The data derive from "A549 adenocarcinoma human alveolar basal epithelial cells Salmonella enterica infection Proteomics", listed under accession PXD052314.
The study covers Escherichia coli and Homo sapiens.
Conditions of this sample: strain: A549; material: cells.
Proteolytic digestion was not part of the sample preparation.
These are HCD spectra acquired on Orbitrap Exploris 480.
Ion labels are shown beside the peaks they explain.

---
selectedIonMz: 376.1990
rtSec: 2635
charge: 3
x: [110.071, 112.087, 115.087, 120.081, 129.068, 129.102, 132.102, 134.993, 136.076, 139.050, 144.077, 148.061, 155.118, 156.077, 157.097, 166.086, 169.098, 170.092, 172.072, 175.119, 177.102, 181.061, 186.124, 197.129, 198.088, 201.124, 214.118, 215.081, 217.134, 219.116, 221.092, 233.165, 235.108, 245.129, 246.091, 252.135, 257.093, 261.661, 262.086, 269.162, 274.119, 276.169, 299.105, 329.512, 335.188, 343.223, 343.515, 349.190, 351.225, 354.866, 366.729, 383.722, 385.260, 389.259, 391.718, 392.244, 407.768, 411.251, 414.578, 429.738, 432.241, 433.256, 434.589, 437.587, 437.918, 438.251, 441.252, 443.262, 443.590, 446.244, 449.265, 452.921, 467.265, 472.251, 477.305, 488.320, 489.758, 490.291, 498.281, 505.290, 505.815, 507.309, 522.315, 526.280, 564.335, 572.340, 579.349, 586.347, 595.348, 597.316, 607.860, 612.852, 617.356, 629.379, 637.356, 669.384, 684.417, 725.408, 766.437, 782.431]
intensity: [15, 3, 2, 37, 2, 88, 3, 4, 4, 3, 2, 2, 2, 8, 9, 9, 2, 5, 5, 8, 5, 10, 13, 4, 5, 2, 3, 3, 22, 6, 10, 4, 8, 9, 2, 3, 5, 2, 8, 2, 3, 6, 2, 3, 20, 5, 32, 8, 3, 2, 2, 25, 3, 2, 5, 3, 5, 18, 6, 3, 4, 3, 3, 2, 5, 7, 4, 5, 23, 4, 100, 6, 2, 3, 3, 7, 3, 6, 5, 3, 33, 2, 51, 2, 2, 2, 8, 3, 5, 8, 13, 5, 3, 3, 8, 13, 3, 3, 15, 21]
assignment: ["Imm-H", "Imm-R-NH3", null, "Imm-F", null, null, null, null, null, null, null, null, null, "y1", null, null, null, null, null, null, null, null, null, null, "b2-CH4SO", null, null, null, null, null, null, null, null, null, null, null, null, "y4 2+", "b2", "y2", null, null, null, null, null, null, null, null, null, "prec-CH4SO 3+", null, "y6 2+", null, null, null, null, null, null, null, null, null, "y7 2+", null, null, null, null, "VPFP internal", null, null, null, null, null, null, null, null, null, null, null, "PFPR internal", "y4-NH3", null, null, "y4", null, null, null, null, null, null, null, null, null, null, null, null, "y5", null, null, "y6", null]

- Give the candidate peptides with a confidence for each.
  NM(+15.99)VPFPRLH [99%]

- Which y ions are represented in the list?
  y1, y2, y4, y5, y6 and y7.

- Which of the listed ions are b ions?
  b2.

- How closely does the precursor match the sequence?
  By calculation the m/z is 376.1991, which means an error of -0.1 ppm.